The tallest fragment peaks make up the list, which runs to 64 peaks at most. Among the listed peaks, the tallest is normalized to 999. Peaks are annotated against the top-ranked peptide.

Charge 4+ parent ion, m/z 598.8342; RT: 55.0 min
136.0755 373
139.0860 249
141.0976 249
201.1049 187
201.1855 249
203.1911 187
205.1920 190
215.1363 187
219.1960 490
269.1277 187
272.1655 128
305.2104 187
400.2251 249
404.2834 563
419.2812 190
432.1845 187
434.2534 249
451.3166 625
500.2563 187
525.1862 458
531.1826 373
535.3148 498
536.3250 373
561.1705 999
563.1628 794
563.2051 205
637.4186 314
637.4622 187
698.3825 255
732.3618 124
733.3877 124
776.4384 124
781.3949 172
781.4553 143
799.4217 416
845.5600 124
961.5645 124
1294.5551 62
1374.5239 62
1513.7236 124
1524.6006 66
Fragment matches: y1 +K[iTRAQ8plex] = 451.3166 | y3 +SV = 637.4186 | b1 +[iTRAQ8plex]-V = 404.2834 | b2 +M = 535.3148 | b3 +Y = 698.3825 | b4 +T = 799.4217 | y5-H2O = 845.5600 | internal-PGNY = 432.1845 | imm Y = 136.0755 | cleaved tag = 305.2104
Match: [iTRAQ8plex]-VMYTPMAPGNYLISVK[iTRAQ8plex]
Chance of being right: 0.90
Mods: an iTRAQ 8-plex tag on the N-terminus and an iTRAQ 8-plex tag on K16
Elemental formula: C96[13C]14H178N24[15N]2O28S2
Calculated monoisotopic mass: 2391.3156 Da
Error: -3.3 ppm
Explained intensity: 32%
Bonds covered: 6 of 15
From protein: Filamin-B (FLNB, O75369)
Position in protein: 2440-2455
Order taken from the database: P5-I13, S14-V15

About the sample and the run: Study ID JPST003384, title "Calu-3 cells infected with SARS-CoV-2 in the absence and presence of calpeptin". Sample from Homo sapiens. Sample conditions: strain: Calu-3; material: cells. The digesting enzyme was trypsin. Data acquired on TripleTOF 5600.